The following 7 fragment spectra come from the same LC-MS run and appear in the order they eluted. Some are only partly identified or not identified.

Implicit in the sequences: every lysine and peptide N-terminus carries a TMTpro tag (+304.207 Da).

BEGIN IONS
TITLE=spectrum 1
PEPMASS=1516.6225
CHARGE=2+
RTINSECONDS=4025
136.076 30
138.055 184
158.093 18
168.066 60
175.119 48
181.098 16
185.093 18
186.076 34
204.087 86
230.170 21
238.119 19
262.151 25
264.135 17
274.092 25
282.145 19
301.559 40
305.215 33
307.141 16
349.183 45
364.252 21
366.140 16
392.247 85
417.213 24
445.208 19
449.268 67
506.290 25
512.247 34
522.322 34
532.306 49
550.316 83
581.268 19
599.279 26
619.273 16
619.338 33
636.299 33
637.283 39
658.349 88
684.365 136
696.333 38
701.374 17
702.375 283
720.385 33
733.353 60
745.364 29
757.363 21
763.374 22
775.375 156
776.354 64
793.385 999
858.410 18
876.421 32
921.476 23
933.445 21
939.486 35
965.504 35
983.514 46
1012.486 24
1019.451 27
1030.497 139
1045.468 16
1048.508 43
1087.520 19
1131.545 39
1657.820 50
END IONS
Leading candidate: SGTS(+79.97)TPT(+79.97)T(+79.97)PGSTAITPGT(+79.97)PPSYSSR - toss-up or SGTST(+79.97)PT(+79.97)T(+79.97)PGSTAITPGT(+79.97)PPSYSSR - long shot or SGTS(+79.97)T(+79.97)PTT(+79.97)PGSTAITPGT(+79.97)PPSYSSR - long shot or SGTS(+79.97)TPT(+79.97)T(+79.97)PGSTAIT(+79.97)PGTPPSYSSR - long shot
The doubt is over which residue is modified.
Organism: Mus musculus
Neutral mass: 3031.230 Da
Ion assignments (first sequence):
  136.076 imm Y
  158.093 y1-NH3
  175.119 y1
  185.093 int PS
  262.151 y2
  264.135 int PPS-H2O
  282.145 int PPS
  305.215 tag ion
  349.183 y3
  364.252 a1
  392.247 b1
  445.208 int PPSY
  449.268 b2
  512.247 y4
  522.322 a3
  532.306 b3-H2O
  550.316 b3
  581.268 y5-H2O
  599.279 y5
  619.273 int PPSYSS
  619.338 b4-H3PO4
  696.333 y6
  720.385 b5-H3PO4
  775.375 y7-H2O
  776.354 y7-NH3
  793.385 y7
  876.421 y8-H3PO4
  933.445 y9-H3PO4
  1030.497 y10-H3PO4
  1131.545 y11-H3PO4
  1657.820 y17-H3PO4

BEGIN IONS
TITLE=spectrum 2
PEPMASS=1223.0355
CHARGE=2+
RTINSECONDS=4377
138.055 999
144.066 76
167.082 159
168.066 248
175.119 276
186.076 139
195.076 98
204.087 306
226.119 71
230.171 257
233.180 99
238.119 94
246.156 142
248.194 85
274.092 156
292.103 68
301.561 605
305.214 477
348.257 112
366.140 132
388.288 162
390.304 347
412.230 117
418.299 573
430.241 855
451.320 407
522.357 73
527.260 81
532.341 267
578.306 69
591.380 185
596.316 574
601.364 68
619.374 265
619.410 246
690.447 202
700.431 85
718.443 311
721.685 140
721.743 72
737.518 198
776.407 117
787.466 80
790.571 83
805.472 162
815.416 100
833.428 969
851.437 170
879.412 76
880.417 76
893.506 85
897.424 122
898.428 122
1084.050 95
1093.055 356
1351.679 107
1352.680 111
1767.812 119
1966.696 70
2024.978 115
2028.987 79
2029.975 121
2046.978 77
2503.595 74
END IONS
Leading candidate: INSVSS(+79.97)QFSDGPM(+15.99)PS(+79.97)PSAR at M+1 - likely or INSVSSQFS(+79.97)DGPM(+15.99)PS(+79.97)PSAR at M+1 - long shot
The doubt is over which residue is modified.
Organism: Mus musculus
Neutral mass: 2444.056 Da (M+1 peak)
Ion assignments (first sequence):
  175.119 y1
  246.156 y2
  305.214 tag ion
  390.304 a1
  412.230 y4-H2O
  418.299 b1
  430.241 y4
  532.341 b2
  591.380 a3
  596.316 y6-H3PO4
  601.364 b3-H2O
  619.374 b3
  690.447 a4
  700.431 b4-H2O
  718.443 b4
  787.466 b5-H2O
  805.472 b5
  897.424 y9-H3PO4
  898.428 y9-H3PO4+i
  1351.679 b10-H3PO4
  1352.680 b10-H3PO4+i

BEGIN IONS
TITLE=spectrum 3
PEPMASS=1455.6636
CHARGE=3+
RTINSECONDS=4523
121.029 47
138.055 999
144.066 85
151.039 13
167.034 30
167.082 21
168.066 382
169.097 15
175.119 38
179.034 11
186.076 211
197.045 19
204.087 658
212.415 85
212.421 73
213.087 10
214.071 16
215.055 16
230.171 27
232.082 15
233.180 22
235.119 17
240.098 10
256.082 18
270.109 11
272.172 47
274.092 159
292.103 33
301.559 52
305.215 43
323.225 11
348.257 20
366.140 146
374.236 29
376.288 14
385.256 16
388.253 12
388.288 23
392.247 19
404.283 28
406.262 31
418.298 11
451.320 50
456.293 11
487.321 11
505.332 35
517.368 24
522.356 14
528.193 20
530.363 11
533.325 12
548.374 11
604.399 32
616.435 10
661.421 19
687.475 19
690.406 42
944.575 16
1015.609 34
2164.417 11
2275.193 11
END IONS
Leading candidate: no peptide assigned
Neutral mass: 4363.969 Da

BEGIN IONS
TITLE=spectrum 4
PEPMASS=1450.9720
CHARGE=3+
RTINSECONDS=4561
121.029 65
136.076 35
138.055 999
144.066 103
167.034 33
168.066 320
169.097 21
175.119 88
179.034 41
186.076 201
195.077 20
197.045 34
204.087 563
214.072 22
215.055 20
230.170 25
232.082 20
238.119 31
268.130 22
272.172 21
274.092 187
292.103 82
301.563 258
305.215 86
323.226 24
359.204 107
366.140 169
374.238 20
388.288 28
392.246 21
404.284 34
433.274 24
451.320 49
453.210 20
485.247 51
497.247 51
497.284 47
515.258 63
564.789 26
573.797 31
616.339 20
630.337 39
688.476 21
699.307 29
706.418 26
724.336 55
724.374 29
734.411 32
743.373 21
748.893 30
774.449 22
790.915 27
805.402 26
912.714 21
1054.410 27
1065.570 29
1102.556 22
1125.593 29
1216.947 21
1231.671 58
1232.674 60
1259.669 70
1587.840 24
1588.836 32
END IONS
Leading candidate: SRGEHSSTLPAS(+79.97)TPSYTSGTSPTSLSSLEEDSDSS(+79.97)PSR at M+2 - long shot or SRGEHSSTLPAST(+79.97)PSYTSGTSPTSLSSLEEDSDSS(+79.97)PSR at M+2 - long shot or SRGEHSSTLPAS(+79.97)TPSYTSGTSPTSLSSLEEDSDS(+79.97)SPSR at M+2 - long shot
The doubt is over which residue is modified.
Neutral mass: 4349.894 Da (M+2 peak)
Ion assignments (first sequence):
  136.076 imm Y
  175.119 y1
  305.215 tag ion
  359.204 y3
  392.246 b1
  515.258 y5-H3PO4
  564.789 b8-H2O²⁺
  573.797 b8²⁺
  630.337 b9²⁺
  706.418 a4
  734.411 b4
  748.893 b12-H3PO4²⁺
  1231.671 a9
  1232.674 a9+i
  1259.669 b9

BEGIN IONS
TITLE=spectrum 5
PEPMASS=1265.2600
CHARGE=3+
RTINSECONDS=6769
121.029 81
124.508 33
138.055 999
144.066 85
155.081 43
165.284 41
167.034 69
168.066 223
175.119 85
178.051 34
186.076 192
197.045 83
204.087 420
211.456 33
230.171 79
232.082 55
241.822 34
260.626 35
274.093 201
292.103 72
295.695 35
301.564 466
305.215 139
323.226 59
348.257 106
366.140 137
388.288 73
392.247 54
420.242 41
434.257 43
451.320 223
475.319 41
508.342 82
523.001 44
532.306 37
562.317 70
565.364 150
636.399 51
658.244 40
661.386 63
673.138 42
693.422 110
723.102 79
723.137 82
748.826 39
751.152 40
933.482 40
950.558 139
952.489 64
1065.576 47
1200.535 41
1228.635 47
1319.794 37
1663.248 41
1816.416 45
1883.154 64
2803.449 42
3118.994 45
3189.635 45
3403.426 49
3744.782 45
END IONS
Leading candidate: STSVSGEIYTLEHNDGSQS(+79.97)DT(+79.97)AVGTVGAGGK at M+1 - long shot or STSVSGEIYTLEHNDGS(+79.97)QS(+79.97)DTAVGTVGAGGK at M+1 - long shot or STSVSGEIYTLEHNDGS(+79.97)QSDT(+79.97)AVGTVGAGGK at M+1 - long shot or STSVSGEIYT(+79.97)LEHNDGSQS(+79.97)DTAVGTVGAGGK at M+1 - long shot
The doubt is over which residue is modified.
Neutral mass: 3792.758 Da (M+1 peak)
Ion assignments (first sequence):
  305.215 tag ion
  392.247 b1
  451.320 y1
  508.342 y2
  562.317 b3-H2O
  565.364 y3
  636.399 y4
  661.386 b4-H2O
  693.422 y5
  950.558 y8
  952.489 b7
  1065.576 b8
  1228.635 b9

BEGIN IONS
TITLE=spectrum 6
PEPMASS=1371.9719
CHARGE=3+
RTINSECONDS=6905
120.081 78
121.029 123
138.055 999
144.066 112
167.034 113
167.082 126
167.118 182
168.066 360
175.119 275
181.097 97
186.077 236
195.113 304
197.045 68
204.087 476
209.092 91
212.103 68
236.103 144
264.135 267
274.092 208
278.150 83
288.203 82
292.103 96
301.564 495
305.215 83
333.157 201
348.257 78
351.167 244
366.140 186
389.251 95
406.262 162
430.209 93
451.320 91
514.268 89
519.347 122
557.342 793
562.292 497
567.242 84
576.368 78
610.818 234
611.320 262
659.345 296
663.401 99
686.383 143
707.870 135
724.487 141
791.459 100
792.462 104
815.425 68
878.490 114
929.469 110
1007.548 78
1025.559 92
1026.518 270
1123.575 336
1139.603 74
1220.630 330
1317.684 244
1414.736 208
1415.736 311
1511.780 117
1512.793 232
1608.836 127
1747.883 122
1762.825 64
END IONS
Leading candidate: TLGSQSFNT(+79.97)SDSTMLTPPSS(+79.97)PPPPPPPNEEPATLR at M+2 - long shot or TLGSQSFNTS(+79.97)DSTMLTPPSS(+79.97)PPPPPPPNEEPATLR at M+2 - long shot or TLGSQSFNT(+79.97)SDSTMLT(+79.97)PPSSPPPPPPPNEEPATLR at M+2 - long shot or TLGSQSFNTS(+79.97)DSTMLT(+79.97)PPSSPPPPPPPNEEPATLR at M+2 - long shot
The doubt is over which residue is modified.
Neutral mass: 4112.894 Da (M+2 peak)
Ion assignments (first sequence):
  120.081 imm F
  167.118 int PP-CO
  175.119 y1
  195.113 int PP
  212.103 int PN
  288.203 y2
  305.215 tag ion
  389.251 y3
  406.262 b1
  519.347 b2
  557.342 y5
  562.292 y10²⁺
  567.242 int PPNEE
  576.368 b3
  610.818 y11²⁺
  611.320 y11²⁺+i
  659.345 y12²⁺
  663.401 b4
  686.383 y6
  707.870 y13²⁺
  791.459 b5
  792.462 b5+i
  815.425 y7
  878.490 b6
  929.469 y8
  1007.548 b7-H2O
  1025.559 b7
  1026.518 y9
  1123.575 y10
  1139.603 b8
  1220.630 y11
  1317.684 y12
  1414.736 y13
  1415.736 y13+i
  1511.780 y14
  1512.793 y14+i
  1608.836 y15

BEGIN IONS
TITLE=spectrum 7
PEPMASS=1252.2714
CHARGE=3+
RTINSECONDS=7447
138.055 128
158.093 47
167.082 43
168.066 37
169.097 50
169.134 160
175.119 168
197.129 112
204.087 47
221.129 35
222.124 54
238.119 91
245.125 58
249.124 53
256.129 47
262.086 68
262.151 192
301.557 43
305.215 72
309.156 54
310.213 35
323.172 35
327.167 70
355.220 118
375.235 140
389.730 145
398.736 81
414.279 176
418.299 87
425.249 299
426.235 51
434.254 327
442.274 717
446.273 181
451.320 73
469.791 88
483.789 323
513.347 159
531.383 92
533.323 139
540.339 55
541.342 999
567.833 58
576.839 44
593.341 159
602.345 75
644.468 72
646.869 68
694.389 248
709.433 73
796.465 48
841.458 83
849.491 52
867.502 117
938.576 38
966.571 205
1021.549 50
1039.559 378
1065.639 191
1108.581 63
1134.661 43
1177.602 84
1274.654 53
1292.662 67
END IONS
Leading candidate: HVPASAVVS(+79.97)SAM(+15.99)NSAPVLGTSPSS(+79.97)PTFTFALSR at M+1 - toss-up or HVPASAVVSS(+79.97)AM(+15.99)NSAPVLGTSPSS(+79.97)PTFTFALSR at M+1 - long shot or HVPASAVVSSAM(+15.99)NSAPVLGTS(+79.97)PSS(+79.97)PTFTFALSR at M+1 - long shot
The doubt is over which residue is modified.
Organism: Mus musculus
Neutral mass: 3753.792 Da (M+1 peak)
Ion assignments (first sequence):
  158.093 y1-NH3
  169.097 int PA
  169.134 int VP-CO
  175.119 y1
  197.129 int VP
  221.129 int TF-CO
  238.119 int PAS-H2O
  245.125 y2-NH3
  249.124 int TF
  256.129 int PAS
  262.086 int M(+15.99)N
  262.151 y2
  305.215 tag ion
  310.213 int PVL
  327.167 int PASA
  355.220 b4²⁺
  375.235 y3
  389.730 b5-H2O²⁺
  398.736 b5²⁺
  414.279 a1
  425.249 b6-H2O²⁺
  426.235 int PASAV
  434.254 b6²⁺
  442.274 b1
  446.273 y4
  483.789 b7²⁺
  513.347 a2
  533.323 b8²⁺
  541.342 b2
  567.833 b9-H3PO4²⁺
  593.341 y5
  646.869 b11-H3PO4²⁺
  694.389 y6
  709.433 b4
  796.465 b5
  841.458 y7
  849.491 b6-H2O
  867.502 b6
  938.576 a7
  966.571 b7
  1021.549 y9-H2O
  1039.559 y9
  1065.639 b8
  1108.581 y10-H3PO4
  1134.661 b9-H3PO4
  1292.662 y12-H3PO4

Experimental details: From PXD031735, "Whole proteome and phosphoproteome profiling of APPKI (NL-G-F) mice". Organism: Mus musculus. Experimental condition: material: brain. The proteins underwent trypsin digestion. Mass spectrometer: Q Exactive HF. Fragmentation method: HCD.